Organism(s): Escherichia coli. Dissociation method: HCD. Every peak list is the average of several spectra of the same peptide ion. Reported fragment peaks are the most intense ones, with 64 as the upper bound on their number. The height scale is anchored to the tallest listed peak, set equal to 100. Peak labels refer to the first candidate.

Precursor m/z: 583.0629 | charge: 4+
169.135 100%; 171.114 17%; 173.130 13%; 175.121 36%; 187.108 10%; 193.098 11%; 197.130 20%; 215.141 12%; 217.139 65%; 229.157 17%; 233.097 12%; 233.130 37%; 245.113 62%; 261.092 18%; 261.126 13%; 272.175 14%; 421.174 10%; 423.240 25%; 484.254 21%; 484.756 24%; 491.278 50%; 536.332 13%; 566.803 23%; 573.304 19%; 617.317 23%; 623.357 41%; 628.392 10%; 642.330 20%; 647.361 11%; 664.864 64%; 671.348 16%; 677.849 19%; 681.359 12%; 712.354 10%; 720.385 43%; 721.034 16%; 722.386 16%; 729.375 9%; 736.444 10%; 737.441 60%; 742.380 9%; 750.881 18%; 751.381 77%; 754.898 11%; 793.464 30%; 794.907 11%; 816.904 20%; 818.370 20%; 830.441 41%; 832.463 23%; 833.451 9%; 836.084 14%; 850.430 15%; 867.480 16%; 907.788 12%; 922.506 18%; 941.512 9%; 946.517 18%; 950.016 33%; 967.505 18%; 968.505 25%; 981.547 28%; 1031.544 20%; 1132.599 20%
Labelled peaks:
175.12  y1
423.24  y3
623.36  y5
736.44  y6
793.46  y7
950.02  y16^2
1031.54  y17^2
720.39  y18^3
171.11  b2
941.51  y16-NH3^2
Match: GIPYTTVRKENNYGLSITFR
Match confidence: very high
Calculated monoisotopic mass: 2328.2226 Da | Order not shown by the fragments: G1-I2, T5-Y13, S16-I17, T18-F19